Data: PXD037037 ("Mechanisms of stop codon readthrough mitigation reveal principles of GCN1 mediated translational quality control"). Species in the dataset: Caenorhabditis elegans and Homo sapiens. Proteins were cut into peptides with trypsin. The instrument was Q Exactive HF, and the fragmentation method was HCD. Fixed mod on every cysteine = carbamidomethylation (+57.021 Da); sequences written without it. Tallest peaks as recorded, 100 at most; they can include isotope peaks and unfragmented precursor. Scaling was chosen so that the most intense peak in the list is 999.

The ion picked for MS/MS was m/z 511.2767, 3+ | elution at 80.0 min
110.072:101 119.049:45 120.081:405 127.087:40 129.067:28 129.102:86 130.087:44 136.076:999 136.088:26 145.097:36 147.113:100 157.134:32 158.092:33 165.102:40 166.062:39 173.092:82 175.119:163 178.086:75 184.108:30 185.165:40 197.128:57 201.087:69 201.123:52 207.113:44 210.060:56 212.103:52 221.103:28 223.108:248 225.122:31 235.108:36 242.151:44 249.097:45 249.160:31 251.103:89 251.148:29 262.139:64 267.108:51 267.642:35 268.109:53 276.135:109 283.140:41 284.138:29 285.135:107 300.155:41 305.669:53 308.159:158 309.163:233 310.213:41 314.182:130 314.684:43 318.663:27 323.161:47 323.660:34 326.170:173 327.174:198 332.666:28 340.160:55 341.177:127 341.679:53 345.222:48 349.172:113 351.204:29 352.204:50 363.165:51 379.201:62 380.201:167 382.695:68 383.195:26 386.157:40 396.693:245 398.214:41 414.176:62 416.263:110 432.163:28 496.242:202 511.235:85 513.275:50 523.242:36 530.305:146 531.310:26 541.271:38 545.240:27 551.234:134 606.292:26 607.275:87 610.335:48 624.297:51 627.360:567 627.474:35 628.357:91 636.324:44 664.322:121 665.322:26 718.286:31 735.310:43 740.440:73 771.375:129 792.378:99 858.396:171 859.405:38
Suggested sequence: FHEHLQLPNAGIR 99%
Chemical formula: C69H106N22O18
Mass error: +1.8 ppm
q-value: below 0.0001
Organism: Caenorhabditis elegans
Precursor neutral mass: 1530.808 Da
Stretches of unproven order: F1-H2, G11-I12
Ions assigned: {"175.119": "y1", "345.222": "y3", "416.263": "y4", "530.305": "y5", "627.360": "y6", "314.182": "y6++", "740.440": "y7", "285.135": "b2", "414.176": "b3", "551.234": "b4", "664.322": "b5", "332.666": "b5++", "792.378": "b6", "396.693": "b6++", "158.092": "y1-NH3", "513.275": "y5-NH3", "610.335": "y6-NH3", "305.669": "y6-NH3++", "523.242": "a4", "636.324": "a5", "242.151": "int. AGI", "283.140": "int. PNA", "340.160": "int. PNAG", "110.072": "Imm-H", "120.081": "Imm-F", "314.684": "y6++ isotope", "531.310": "y5 isotope", "628.357": "y6 isotope", "665.322": "b5 isotope"}